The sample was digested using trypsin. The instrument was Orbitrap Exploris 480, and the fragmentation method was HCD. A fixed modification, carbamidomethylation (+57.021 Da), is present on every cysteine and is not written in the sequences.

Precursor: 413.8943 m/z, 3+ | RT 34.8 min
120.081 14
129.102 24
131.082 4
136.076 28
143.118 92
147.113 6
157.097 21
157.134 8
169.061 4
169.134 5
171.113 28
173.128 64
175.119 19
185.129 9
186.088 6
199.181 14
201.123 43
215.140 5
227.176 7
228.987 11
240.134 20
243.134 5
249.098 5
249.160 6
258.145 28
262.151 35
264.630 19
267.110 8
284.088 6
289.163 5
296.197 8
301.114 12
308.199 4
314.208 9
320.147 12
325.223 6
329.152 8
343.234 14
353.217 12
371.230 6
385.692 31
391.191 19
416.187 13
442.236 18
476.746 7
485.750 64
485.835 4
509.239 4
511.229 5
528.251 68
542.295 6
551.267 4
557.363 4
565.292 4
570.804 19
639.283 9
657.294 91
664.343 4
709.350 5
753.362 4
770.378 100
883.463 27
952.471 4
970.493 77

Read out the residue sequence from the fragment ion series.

Precursor: m/z 413.8943; charge: 3+; neutral mass: 1238.661 Da.

y ladder, starting at 19.018 for water plus a proton, read from the C-terminus:
y1 175.119: +156.101 = R
y2 262.151: +87.032 = S
y3 391.191: +129.040 = E
y4 528.251: +137.060 = H
y5 657.294: +129.043 = E
y6 770.378: +113.084 = L/I
y7 883.463: +113.085 = L/I
y8 970.493: +87.030 = S
Final y -> MH+: 269.18 = a gap that may be L/I + R (this step gives no order)

From these steps alone: <269.18>SLLEHESR. L = Leu or Ile.

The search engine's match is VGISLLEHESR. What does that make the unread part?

VGI weighs 269.174, for the gap of 269.18.
Peptide mass: 1238.662 Da (calculated).

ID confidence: 99%
Interpreted peaks:
* 770.38 = y6
* 143.12 = internal-GI-CO
* 657.29 = y5
* 970.49 = y8
* 528.25 = y4
* 173.13 = internal-IS-CO
* 485.75 = y8++
* 201.12 = internal-IS
* 262.15 = y2
* 385.69 = y6++
* 258.15 = internal-GIS
* 171.11 = internal-GI
* 883.46 = y7
* 129.10 = a2
* 157.10 = b2
* 240.13 = internal-GIS-H2O
* 391.19 = y3
* 570.80 = y10++
* 264.63 = y4++
* 175.12 = y1
* 442.24 = y7++
* 199.18 = internal-LL-CO
* 320.15 = y5-H2O++
* 639.28 = y5-H2O
* 314.21 = internal-ISL
* 329.15 = y5++
* 267.11 = internal-EH
* 296.20 = internal-ISL-H2O
* 476.75 = y8-H2O++
* 227.18 = internal-LL
* 542.30 = y9++
* 371.23 = internal-GISL
* 215.14 = internal-LE-CO
* 243.13 = internal-LE
* 249.10 = internal-EH-H2O
* 511.23 = y4-NH3
* 509.24 = internal-LEHE